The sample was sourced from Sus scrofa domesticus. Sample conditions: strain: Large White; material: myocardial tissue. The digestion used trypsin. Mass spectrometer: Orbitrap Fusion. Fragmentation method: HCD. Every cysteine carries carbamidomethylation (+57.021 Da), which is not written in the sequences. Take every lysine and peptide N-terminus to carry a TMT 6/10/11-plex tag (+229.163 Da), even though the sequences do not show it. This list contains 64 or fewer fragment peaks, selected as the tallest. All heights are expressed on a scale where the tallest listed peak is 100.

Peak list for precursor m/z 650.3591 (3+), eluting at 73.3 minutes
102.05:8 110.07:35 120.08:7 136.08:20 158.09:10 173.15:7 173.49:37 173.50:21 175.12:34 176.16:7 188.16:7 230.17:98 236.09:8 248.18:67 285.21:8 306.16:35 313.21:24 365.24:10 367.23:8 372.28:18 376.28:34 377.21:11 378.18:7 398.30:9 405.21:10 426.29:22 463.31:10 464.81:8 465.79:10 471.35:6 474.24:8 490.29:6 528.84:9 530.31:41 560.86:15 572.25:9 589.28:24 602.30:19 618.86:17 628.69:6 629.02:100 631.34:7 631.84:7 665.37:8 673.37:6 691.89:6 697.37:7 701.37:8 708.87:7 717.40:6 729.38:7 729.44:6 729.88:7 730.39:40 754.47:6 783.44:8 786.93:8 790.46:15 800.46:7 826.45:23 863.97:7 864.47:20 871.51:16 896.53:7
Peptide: M[Oxidation]IPTSDLKPGEMR
Match probability: 99%
Runners-up: none
Elemental formula: C78[13C]8H147N19[15N]2O25S2
Calculated monoisotopic mass: 1948.0527 Da
Specificity: one end was not made by the enzyme
Peak assignments: [(175.12, "y1"), (306.16, "y2"), (589.28, "y5"), (530.31, "y7 2+"), (631.34, "y9 2+"), (730.39, "y11 2+"), (786.93, "y12 2+"), (377.21, "b1"), (490.29, "b2"), (158.09, "y1-NH3"), (572.25, "y5-NH3"), (426.29, "b2-CH4SO"), (826.45, "b6-CH4SO"), (629.02, "parent-CH4SO 3+"), (871.51, "internal PTSDLK"), (102.05, "Imm-E"), (230.17, "intact tag"), (631.84, "y9 2+ 13C")]